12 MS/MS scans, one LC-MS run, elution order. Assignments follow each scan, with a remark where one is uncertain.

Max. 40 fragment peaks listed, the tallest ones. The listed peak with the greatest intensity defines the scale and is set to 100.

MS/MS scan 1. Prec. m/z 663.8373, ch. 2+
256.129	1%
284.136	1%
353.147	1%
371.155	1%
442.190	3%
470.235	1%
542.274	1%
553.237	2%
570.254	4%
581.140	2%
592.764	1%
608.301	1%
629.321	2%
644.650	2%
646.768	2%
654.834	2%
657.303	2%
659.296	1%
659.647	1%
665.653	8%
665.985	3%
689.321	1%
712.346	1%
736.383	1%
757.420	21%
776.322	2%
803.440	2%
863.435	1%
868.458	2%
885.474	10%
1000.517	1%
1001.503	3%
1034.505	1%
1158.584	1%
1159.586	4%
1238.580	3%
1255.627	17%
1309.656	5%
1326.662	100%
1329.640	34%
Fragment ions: int(PGT) 256.129; int(PGTD) 371.155; b5 442.190; y10-H2O^2 542.274; b6 570.254; prec-H2O^2 654.834; y7 757.420; y8-NH3 868.458; y8 885.474; y9 1000.517; y11 1158.584; y12-NH3 1238.580; y12 1255.627; prec 1326.662
Leading candidate: APGTDQPTAEAIR (0.90)
Share of listed intensity explained: 66%
Bonds covered: 5 of 12
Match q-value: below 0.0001
Neutral mass: 1325.660 Da
Order not shown by the fragments: G3-T4, P7-R13

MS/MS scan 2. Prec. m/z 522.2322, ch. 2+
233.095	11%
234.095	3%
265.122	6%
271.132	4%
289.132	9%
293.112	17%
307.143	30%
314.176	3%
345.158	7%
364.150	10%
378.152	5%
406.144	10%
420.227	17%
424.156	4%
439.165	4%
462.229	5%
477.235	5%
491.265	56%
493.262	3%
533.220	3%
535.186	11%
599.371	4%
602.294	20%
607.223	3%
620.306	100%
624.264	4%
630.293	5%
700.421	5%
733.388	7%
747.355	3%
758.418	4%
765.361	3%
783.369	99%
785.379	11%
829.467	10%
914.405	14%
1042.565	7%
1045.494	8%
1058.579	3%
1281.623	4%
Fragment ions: a2 233.095; y2-H2O 289.132; int(YE) 293.112; y2 307.143; int(AIC(cam)) 345.158; int(YEA) 364.150; b3-H2O 406.144; y3 420.227; b3 424.156; int(YEAI) 477.235; y4 491.265; b4-H2O 535.186; y5-H2O 602.294; y5 620.306; y6-H2O 765.361; y6 783.369; y7 914.405
Leading candidate: EMYEAIC(cam)K (0.99)
Share of listed intensity explained: 79%
Bonds covered: 6 of 7
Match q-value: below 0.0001
Neutral mass: 1042.450 Da
Order not shown by the fragments: C7-K8

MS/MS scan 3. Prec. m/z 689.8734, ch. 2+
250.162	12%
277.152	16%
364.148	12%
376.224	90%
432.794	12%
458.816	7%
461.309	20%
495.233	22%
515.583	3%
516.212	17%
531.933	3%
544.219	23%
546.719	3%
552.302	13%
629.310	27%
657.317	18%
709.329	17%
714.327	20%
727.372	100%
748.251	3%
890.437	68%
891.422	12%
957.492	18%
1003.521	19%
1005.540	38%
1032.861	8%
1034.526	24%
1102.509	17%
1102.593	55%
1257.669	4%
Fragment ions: b2 277.152; b3 376.224; y7 727.372; y8 890.437; y9 1003.521; y10 1102.593
Leading candidate: YIVIYGGEHISK (0.90)
Share of listed intensity explained: 50%
Bonds covered: 4 of 11
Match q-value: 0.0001
Neutral mass: 1377.732 Da
Order not shown by the fragments: Y1-I2, G6-K12

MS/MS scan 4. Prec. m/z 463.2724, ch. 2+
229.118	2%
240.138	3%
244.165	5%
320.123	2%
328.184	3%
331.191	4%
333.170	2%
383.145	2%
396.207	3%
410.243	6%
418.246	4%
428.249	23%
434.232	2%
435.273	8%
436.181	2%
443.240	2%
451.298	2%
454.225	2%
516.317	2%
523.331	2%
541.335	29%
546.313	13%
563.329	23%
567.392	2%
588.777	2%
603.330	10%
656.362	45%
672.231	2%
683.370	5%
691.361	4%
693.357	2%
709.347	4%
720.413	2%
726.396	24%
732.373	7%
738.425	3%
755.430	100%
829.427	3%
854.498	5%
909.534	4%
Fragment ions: int(DL) 229.118; y2 244.165; int(VDL) 328.184; y4-H2O 410.243; y4 428.249; y5 541.335; y6 656.362; y7 755.430; y8 854.498
Leading candidate: AVVDLPSPK (0.99)
Share of listed intensity explained: 59%
Bonds covered: 6 of 8
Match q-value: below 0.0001
Protein's organism: Flavobacterium johnsoniae
Neutral mass: 924.530 Da
Order not shown by the fragments: P6-S7, P8-K9

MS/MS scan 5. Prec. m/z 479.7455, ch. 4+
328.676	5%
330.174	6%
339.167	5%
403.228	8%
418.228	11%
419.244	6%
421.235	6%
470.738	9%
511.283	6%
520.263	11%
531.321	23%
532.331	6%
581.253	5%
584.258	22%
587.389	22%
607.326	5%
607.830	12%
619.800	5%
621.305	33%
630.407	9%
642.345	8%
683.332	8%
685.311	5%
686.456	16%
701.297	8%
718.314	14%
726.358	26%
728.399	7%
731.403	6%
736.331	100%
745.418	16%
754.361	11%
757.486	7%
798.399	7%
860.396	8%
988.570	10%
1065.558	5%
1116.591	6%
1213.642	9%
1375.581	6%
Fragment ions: y4 531.321; y10^2 607.326; y6-NH3 728.399; y6 745.418; y9 1116.591; y10 1213.642
Leading candidate: MEINSKPEELDVLDRK (0.90)
Share of listed intensity explained: 13%
Bonds covered: 4 of 15
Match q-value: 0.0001
Protein's organism: Flavobacterium johnsoniae
Neutral mass: 1914.953 Da
Order not shown by the fragments: M1-K6, E8-L10, D11-V12, L13-K16
Looks chimeric with: RHPEYAVSVLLR, charge 3, m/z 480.61; its peaks: b4 520.263; y5 587.389; y6 686.456; b6 754.361

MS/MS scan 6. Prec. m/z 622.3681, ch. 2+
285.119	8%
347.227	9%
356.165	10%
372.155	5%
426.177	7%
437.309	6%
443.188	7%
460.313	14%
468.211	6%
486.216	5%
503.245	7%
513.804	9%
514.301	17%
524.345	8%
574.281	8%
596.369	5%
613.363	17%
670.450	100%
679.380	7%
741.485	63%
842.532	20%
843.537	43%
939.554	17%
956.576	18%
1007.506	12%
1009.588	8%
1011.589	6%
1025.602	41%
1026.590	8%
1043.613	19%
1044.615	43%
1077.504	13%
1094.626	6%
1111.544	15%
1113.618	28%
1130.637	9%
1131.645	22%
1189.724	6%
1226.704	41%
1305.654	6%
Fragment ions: y3 347.227; int(PILL) 437.309; y4 460.313; b5-NH3 486.216; b5 503.245; int(PILLS) 524.345; b6 574.281; prec-H2O^2 613.363; y6 670.450; y7 741.485; y8 842.532; y9-NH3 939.554; y9 956.576; y10-H2O 1025.602; y10-NH3 1026.590; y10 1043.613; y11-NH3 1113.618; y11 1130.637
Leading candidate: LSSNTAPILLSK (0.99)
Share of listed intensity explained: 57%
Bonds covered: 8 of 11
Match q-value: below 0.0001
Protein's organism: Flavobacterium johnsoniae
Neutral mass: 1242.722 Da
Order not shown by the fragments: P7-I8, L10-K12

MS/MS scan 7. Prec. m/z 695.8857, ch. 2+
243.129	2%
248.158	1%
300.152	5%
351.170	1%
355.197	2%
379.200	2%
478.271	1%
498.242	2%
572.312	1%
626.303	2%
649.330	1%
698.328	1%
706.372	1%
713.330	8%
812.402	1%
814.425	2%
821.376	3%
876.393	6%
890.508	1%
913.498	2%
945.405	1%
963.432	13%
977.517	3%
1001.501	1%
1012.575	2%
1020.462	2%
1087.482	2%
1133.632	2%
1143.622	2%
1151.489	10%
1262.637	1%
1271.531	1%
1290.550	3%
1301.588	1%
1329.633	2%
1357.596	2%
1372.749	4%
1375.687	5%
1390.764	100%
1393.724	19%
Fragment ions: y2 248.158; y3 379.200; y4 478.271; b6 572.312; y6 706.372; b8 814.425; y8 890.508; b9 913.498; y9 977.517; b10 1012.575; y11 1133.632; b11 1143.622; prec 1390.764
Leading candidate: KEGVSALEVVMTK (0.90)
Share of listed intensity explained: 54%
Bonds covered: 9 of 12
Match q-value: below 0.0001
Protein's organism: Flavobacterium johnsoniae
Neutral mass: 1389.757 Da
Order not shown by the fragments: K1-E2, G3-V4, T12-K13

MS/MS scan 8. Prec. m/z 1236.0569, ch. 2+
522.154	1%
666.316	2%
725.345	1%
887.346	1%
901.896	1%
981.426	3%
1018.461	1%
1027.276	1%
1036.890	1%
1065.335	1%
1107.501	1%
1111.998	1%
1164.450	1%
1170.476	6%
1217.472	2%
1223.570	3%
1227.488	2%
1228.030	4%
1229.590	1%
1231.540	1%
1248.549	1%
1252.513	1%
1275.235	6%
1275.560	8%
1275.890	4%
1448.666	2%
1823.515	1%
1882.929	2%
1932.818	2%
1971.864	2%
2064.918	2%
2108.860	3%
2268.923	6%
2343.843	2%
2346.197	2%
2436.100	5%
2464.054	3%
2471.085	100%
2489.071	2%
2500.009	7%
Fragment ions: y5 666.316; b8-H2O 887.346; y10 1223.570; b11 1248.549; y12-NH3 1448.666; prec 2471.085
Leading candidate: MDDINTSQTEITNENVNFETR (0.60)
Neutral mass: 2470.099 Da

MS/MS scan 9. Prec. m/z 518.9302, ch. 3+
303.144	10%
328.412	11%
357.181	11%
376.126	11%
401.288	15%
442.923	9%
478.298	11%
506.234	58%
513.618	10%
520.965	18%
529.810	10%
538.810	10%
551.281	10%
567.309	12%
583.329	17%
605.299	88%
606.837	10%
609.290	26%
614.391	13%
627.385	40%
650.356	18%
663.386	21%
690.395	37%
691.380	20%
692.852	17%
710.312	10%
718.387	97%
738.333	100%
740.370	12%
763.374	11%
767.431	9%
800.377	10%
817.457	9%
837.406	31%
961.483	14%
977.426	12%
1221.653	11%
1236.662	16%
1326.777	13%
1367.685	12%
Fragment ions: b2-NH3 303.144; b4 506.234; b5 605.299; y5 609.290; a6 690.395; b6 718.387; y6 738.333; b7 817.457; y7 837.406
Leading candidate: YRADVLVEDFAEK (0.90)
Share of listed intensity explained: 52%
Bonds covered: 5 of 12
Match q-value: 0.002
Protein's organism: Flavobacterium johnsoniae
Neutral mass: 1553.769 Da
Order not shown by the fragments: Y1-D4, D9-K13

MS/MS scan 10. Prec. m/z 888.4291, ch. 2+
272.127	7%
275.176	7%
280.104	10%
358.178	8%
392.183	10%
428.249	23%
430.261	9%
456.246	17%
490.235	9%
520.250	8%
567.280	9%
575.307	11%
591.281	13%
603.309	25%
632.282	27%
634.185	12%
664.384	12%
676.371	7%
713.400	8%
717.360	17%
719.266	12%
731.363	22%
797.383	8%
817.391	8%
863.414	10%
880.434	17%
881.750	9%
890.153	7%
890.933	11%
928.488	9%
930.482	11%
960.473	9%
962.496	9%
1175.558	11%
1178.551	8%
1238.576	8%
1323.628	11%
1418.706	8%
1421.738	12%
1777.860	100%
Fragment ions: y2 275.176; b3 392.183; y7 928.488
Leading candidate: YDLNDNIYTEFLQK (0.60)
Neutral mass: 1774.844 Da

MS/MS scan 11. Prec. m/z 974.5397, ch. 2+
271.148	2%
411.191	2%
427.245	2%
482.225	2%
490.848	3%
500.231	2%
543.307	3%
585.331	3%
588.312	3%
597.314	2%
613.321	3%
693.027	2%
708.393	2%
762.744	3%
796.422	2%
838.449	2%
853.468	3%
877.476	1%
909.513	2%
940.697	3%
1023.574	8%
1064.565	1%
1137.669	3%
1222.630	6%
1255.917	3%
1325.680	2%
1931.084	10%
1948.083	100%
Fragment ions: b4-H2O 411.191; b5-H2O 482.225; b5 500.231; b6 613.321; b7-H2O 708.393; y7 838.449; y16^2 853.468; prec 1948.083
Leading candidate: ELEGAIISLIAQSSFNKK (0.60)
Neutral mass: 1947.065 Da

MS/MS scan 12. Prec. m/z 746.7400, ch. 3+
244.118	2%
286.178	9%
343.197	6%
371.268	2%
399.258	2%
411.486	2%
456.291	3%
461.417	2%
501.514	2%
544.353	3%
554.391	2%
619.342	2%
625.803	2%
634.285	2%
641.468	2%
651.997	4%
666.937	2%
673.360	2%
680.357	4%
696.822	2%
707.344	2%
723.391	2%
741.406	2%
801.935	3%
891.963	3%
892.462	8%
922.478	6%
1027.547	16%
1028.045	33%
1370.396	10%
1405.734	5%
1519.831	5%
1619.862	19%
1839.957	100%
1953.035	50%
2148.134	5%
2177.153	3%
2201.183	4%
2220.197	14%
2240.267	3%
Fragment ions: b3 286.178; a4 371.268; b4 399.258; y5 544.353; b6 619.342; y14-NH3^2 801.935; y15^2 891.963; y18^2 1027.547; y18^2 M+1 1028.045; y12 1405.734; y14 1619.862; y16 1839.957; y17 1953.035
Leading candidate: ALTLGYTLDQDFIKDLGINK (0.90)
Share of listed intensity explained: 71%
Bonds covered: 7 of 19
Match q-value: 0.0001
Protein's organism: Flavobacterium johnsoniae
Neutral mass: 2237.198 Da
Order not shown by the fragments: A1-L2, T7-L8, D9-D15, L16-K20

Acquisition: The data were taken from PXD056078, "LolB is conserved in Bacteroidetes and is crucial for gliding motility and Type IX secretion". The sample comes from Flavobacterium johnsoniae. Membranes pelleted by ultracentrifugation, inner membrane solubilized with N-lauroylsarcosine; FASP trypsin digestion; nanoElute2 60 min gradient, C18 25 cm column; timsTOF Pro PASEF; PEAKS label-free quantification. enzyme=trypsin. Instrument = timsTOF Pro.